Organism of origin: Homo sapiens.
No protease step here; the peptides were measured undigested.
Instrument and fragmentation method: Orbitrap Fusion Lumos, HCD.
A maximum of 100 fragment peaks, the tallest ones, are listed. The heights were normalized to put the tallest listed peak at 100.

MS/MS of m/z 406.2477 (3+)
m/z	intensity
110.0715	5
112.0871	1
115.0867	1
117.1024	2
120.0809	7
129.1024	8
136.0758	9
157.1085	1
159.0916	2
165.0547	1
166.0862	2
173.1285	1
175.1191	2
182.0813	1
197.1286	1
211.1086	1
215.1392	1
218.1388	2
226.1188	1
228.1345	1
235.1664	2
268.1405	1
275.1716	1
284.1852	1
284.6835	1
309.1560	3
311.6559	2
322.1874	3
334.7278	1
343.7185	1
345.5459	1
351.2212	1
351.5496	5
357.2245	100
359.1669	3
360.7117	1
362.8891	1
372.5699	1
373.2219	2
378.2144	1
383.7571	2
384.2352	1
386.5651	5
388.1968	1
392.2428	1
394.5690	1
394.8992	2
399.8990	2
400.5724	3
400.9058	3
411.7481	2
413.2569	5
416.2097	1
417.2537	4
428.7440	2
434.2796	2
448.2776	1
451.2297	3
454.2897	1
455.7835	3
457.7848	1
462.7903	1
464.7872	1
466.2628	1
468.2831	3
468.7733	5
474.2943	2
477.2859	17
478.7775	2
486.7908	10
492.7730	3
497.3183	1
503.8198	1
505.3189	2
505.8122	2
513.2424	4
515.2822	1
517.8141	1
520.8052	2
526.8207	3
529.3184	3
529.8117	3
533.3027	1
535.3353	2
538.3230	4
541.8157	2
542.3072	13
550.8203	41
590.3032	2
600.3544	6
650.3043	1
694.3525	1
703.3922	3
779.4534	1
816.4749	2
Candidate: VQRILRERF
Confidence: 99%
Modified residues: none; Theoretical neutral mass: 1215.7200 Da; Bonds covered: 7 of 8; Protein: Origin recognition complex subunit 4 (ORC4, O43929); Location: 20-28; Protein's organism: Homo sapiens; Residues the ladder does not order: L5-R6
Matched peaks:
550.8203 y8-NH3++
486.7908 y7-NH3++
120.0809 immonium F
417.2537 y6++
400.9058 prec-NH3+++ 13C
400.5724 prec-NH3+++
703.3922 y5-NH3
451.2297 y3
322.1874 y2
590.3032 y4-NH3
166.0862 y1
383.7571 b6++
816.4749 y6-NH3
373.2219 y8+++
448.2776 b7++
211.1086 b2-NH3
384.2352 b3
112.0871 immonium R-NH3
228.1345 b2
226.1188 y3++
497.3183 b4
360.7117 y5++
517.8141 b8-NH3++